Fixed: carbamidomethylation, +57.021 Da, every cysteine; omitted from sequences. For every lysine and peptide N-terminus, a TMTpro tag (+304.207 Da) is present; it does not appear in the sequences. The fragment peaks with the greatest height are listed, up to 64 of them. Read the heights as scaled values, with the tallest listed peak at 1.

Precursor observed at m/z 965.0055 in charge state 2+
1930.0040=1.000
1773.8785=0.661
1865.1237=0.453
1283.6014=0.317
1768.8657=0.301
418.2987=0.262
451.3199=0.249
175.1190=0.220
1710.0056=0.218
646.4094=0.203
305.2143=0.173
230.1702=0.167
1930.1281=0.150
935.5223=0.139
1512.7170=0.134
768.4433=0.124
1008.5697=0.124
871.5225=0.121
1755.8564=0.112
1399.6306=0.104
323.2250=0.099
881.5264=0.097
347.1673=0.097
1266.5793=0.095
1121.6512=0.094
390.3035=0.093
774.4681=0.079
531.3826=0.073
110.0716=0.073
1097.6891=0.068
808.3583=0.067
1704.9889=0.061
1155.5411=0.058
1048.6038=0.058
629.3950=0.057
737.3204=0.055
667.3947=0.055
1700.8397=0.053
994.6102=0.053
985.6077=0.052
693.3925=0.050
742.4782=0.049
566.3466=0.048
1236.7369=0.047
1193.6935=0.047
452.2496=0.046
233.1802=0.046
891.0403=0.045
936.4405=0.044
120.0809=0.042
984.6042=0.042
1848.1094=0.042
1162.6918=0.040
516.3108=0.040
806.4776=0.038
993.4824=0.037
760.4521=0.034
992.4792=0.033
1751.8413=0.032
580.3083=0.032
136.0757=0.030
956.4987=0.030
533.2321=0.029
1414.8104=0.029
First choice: LLDQYALAGFGEGDR, 0.99
Theoretical neutral mass: 1927.9964 Da; Error: +0.0 ppm; Intensity explained: 29%; Backbone bonds with an ion: 11 of 14; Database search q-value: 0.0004; Protein: Protein furry homolog isoform X1 (FRY, A0A9F5MNW1); Location: 2686-2700; Organism: Python bivittatus; Precursor neutral mass: 1927.996 Da; Order not fixed by the main ion series: G9-F10, G11-E12, G13-D14
Fragment annotation:
1930.0040=1.000 [?]
1773.8785=0.661 [?]
1865.1237=0.453 [?]
1283.6014=0.317 [y12]
1768.8657=0.301 [?]
418.2987=0.262 [b1]
451.3199=0.249 [?]
175.1190=0.220 [y1]
1710.0056=0.218 [?]
646.4094=0.203 [b3]
305.2143=0.173 [tag ion]
230.1702=0.167 [?]
1930.1281=0.150 [?]
935.5223=0.139 [?]
1512.7170=0.134 [?]
768.4433=0.124 [?]
1008.5697=0.124 [b6]
871.5225=0.121 [?]
1755.8564=0.112 [?]
1399.6306=0.104 [?]
323.2250=0.099 [?]
881.5264=0.097 [?]
347.1673=0.097 [y3]
1266.5793=0.095 [y12-NH3]
1121.6512=0.094 [b7]
390.3035=0.093 [a1]
774.4681=0.079 [b4]
531.3826=0.073 [b2]
110.0716=0.073 [?]
1097.6891=0.068 [?]
808.3583=0.067 [y8]
1704.9889=0.061 [?]
1155.5411=0.058 [y11]
1048.6038=0.058 [?]
629.3950=0.057 [?]
737.3204=0.055 [y7]
667.3947=0.055 [?]
1700.8397=0.053 [?]
994.6102=0.053 [?]
985.6077=0.052 [?]
693.3925=0.050 [?]
742.4782=0.049 [?]
566.3466=0.048 [?]
1236.7369=0.047 [?]
1193.6935=0.047 [?]
452.2496=0.046 [?]
233.1802=0.046 [?]
891.0403=0.045 [?]
936.4405=0.044 [?]
120.0809=0.042 [immonium F]
984.6042=0.042 [?]
1848.1094=0.042 [?]
1162.6918=0.040 [?]
516.3108=0.040 [?]
806.4776=0.038 [?]
993.4824=0.037 [y10 13C]
760.4521=0.034 [?]
992.4792=0.033 [y10]
1751.8413=0.032 [?]
580.3083=0.032 [?]
136.0757=0.030 [immonium Y]
956.4987=0.030 [precursor-NH3++]
533.2321=0.029 [y5]
1414.8104=0.029 [?]

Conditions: Source species: Python bivittatus. Conditions of this sample: material: heart ventricle tissue; mixed: pooled feeding timepoints (TMT multiplex). Digestion: trypsin. Spectrometer: Q Exactive HF-X. Processing: isotope clusters collapsed and converted to charge 1; other peaks left as measured.